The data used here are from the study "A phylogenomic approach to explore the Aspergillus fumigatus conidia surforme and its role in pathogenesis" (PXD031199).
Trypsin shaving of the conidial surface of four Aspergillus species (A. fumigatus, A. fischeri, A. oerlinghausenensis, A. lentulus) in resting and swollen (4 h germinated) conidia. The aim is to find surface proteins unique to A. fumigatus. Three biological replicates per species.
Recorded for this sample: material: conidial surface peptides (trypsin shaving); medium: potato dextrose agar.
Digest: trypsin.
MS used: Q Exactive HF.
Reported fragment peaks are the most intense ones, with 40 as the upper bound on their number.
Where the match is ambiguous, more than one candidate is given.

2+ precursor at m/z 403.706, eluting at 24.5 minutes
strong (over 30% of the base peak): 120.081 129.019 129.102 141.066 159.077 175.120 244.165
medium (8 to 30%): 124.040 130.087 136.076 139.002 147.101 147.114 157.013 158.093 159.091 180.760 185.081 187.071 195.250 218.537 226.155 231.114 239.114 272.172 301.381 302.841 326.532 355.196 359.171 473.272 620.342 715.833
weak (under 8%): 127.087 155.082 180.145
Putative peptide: GEFTQPK (probable, 90%)
Chemical formula: C36H55N9O12
Monoisotopic mass: 805.3970 Da
Explained intensity: 51%
Bonds covered: 4 of 6
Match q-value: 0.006
Measured neutral mass: 805.397 Da
Interpreted peaks: 120.081 imm(F), 129.102 y1-H2O, 130.087 y1-NH3, 147.114 y1, 159.077 a2, 187.071 b2, 226.155 y2-H2O, 244.165 y2, 355.196 y3-NH3, 473.272 y4, 620.342 y5